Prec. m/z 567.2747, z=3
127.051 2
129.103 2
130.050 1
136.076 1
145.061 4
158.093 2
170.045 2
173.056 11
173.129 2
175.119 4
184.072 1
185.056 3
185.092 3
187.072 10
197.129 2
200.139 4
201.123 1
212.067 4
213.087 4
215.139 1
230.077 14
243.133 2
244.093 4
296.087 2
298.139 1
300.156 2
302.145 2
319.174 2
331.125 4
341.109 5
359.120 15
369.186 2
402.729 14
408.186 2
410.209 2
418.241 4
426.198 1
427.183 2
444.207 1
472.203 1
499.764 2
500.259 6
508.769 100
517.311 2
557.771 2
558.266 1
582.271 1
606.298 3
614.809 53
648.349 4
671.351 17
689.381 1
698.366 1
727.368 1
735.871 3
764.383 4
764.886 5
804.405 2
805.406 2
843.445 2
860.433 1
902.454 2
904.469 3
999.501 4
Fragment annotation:
m/z 175.119: y1+
m/z 319.174: y3+
m/z 418.241: y4+
m/z 517.311: y5+
m/z 648.349: y6+
m/z 402.729: y7++
m/z 508.769: y9++
m/z 614.809: y11++
m/z 671.351: y12++
m/z 735.871: y13++
m/z 764.383: y14++
m/z 173.056: b2+
m/z 230.077: b3+
m/z 359.120: b4+
m/z 472.203: b5+
m/z 158.093: y1-NH3+
m/z 302.145: y3-NH3+
m/z 902.454: y8-NH3+
m/z 999.501: y9-NH3+
m/z 499.764: y9-H2O++
m/z 500.259: y9-NH3++
m/z 557.771: y10-NH3++
m/z 606.298: y11-NH3++
m/z 212.067: b3-H2O+
m/z 341.109: b4-H2O+
m/z 145.061: a2+
m/z 331.125: a4+
m/z 444.207: a5+
m/z 185.092: PD-CO internal
m/z 187.072: GE internal
m/z 213.087: PD internal
m/z 215.139: EL-CO internal
m/z 243.133: EL internal
m/z 244.093: GGE internal
m/z 300.156: GEL internal
m/z 369.186: PDR internal
m/z 698.366: PDRMVV internal
m/z 764.886: y14++ isotope
Interpretation: DGGELPDPDRMVVSGR (0.99)
Chemical formula: C69H114N22O26S; Theoretical neutral mass: 1698.7995 Da; Precursor error: +1.6 ppm; Bonds covered: 11 of 15; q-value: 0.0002; Species: Homo sapiens; Precursor neutral mass: 1698.802 Da; Residues the ladder does not order: D1-G2, P6-D7, P8-D9, S14-G15

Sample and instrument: Species of origin: Homo sapiens. enzyme=trypsin. Fragmentation by HCD; spectra measured on Q Exactive.